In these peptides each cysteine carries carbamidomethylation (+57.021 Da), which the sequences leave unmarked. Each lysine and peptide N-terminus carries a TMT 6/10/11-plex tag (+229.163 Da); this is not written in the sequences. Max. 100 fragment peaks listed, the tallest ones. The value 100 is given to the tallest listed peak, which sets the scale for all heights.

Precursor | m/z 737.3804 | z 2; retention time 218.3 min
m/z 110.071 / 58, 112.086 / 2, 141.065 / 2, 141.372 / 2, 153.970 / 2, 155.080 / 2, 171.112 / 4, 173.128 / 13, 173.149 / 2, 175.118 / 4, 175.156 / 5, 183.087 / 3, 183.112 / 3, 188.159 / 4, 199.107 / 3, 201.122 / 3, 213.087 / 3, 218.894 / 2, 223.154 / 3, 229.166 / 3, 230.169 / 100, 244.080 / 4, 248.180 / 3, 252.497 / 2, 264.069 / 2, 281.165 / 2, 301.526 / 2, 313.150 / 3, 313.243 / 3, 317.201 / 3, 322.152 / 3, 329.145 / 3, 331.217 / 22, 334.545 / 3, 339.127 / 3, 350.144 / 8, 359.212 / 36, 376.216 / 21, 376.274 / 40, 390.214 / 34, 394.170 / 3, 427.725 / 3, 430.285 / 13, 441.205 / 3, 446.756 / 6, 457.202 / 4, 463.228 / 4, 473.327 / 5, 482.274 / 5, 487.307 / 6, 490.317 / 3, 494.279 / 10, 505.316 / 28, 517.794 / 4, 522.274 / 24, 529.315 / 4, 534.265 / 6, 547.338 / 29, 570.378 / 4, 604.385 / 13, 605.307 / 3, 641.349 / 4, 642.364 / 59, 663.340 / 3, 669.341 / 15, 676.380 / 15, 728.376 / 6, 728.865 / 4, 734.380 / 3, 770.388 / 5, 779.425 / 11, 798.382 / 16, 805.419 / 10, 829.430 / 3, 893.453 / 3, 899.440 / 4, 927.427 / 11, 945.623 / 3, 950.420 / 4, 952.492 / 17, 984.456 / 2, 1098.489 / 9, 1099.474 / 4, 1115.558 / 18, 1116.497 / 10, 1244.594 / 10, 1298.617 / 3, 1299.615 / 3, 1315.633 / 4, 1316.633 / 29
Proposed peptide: EYFEEGNK
Conf.: 90%
Also possible: none
Formula: C61[13C]8H102N12[15N]2O21
Theoretical neutral mass: 1472.7553 Da
Precursor mass error: -6.1 ppm
Matched intensity: 45%
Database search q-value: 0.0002
Protein match: Gliding motility related CaM kinase (CHLRE_16g665364v5, Q6V8K6)
Location: 256-263
Species: Chlamydomonas reinhardtii
Neutral mass: 1472.746 Da
Ions assigned: 230.17 [whole tag], 331.22 [a1], 359.21 [b1], 376.27 [y1], 490.32 [y2], 494.28 [a2], 522.27 [b2], 547.34 [y3], 641.35 [a3], 669.34 [b3], 676.38 [y4], 728.38 [precursor-H2O++], 728.87 [precursor-NH3++], 770.39 [a4], 798.38 [b4], 805.42 [y5], 927.43 [b5], 952.49 [y6], 984.46 [b6], 1098.49 [b7], 1115.56 [y7]

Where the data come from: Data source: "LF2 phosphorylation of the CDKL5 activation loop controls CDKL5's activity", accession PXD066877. Taxon: Chlamydomonas reinhardtii. Recorded for this sample: method: TMT 6-plex, Q Exactive Plus. Cleavage enzyme: trypsin. Peptide fragmentation: HCD.